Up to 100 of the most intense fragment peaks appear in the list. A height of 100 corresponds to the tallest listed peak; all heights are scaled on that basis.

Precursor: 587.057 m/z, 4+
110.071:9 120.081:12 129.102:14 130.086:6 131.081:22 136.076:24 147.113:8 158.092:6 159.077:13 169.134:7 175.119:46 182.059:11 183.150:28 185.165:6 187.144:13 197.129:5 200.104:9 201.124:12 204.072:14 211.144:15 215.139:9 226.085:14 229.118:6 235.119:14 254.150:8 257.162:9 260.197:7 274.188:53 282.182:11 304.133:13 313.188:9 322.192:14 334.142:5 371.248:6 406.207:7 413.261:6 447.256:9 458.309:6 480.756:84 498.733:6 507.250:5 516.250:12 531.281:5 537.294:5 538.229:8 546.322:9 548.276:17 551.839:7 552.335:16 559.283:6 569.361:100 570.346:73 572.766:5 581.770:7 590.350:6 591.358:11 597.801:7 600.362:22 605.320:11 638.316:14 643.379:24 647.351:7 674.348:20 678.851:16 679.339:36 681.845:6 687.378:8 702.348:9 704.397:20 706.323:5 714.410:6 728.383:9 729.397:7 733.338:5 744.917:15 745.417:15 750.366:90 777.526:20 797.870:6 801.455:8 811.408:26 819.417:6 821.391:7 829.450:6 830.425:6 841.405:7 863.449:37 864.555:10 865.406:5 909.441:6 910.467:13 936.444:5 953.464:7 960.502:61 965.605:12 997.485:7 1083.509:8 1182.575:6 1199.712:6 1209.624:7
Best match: EVHALAESHGMLQLDAPVSGGVK
Estimated probability: 98%
Share of listed intensity explained: 12%; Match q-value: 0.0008; From protein: Probable 3-hydroxyisobutyrate dehydrogenase (mmsB, P9WNY5); Residues whose order the peaks leave open: E1-V2, H3-G10, S19-V22
Fragment annotation:
Imm-H: 110.071
y1-H2O: 129.102
y1-NH3: 130.086
y1: 147.113
a2: 201.124
b2: 229.118
y7-H2O++: 313.188
y7++: 322.192
y5: 447.256
b10++: 516.250
y6: 546.322
b11-H2O++: 572.766
b11++: 581.770
b12++: 638.316
y7: 643.379
b13++: 702.348
y8: 714.410
y9: 829.450
Looks chimeric with: VGM[Oxidation]VFGELVHGEVDVR (3+), giving y1 175.119, y2 274.188, b3 304.133, y6 674.348, y7 811.408, y11 1209.624

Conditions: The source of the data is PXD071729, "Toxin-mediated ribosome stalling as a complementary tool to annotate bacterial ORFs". The sample comes from Mycobacterium tuberculosis H37Rv. Cleavage enzyme: trypsin. Which instrument? Orbitrap Eclipse.